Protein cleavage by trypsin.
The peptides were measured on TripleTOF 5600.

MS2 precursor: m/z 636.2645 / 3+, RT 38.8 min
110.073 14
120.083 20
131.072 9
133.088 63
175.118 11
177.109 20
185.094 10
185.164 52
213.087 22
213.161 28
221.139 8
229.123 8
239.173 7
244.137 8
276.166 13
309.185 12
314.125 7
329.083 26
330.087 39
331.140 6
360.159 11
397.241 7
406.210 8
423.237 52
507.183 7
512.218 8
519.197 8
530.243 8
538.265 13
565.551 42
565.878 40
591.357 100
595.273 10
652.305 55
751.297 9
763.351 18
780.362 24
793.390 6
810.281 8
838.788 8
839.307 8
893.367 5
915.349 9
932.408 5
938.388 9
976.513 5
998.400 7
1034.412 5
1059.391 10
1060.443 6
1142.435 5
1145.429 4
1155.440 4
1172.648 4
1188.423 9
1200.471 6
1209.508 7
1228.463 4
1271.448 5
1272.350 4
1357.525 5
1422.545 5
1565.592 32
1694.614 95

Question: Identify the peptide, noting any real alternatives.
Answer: VIPDFM(ox)C(gsh)QGGDFTR (highly likely)

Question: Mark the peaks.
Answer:
- imm(F), 120.083
- y1, 175.118
- a2, 185.164
- b2, 213.161
- y2, 276.166
- y3-NH3, 406.210
- y3, 423.237
- y4, 538.265
- y5, 595.273
- y6, 652.305
- y7-NH3, 763.351
- y7, 780.362
- y12-NH3++, 839.307
- y8, 1188.423
- y12, 1694.614

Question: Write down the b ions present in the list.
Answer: b2.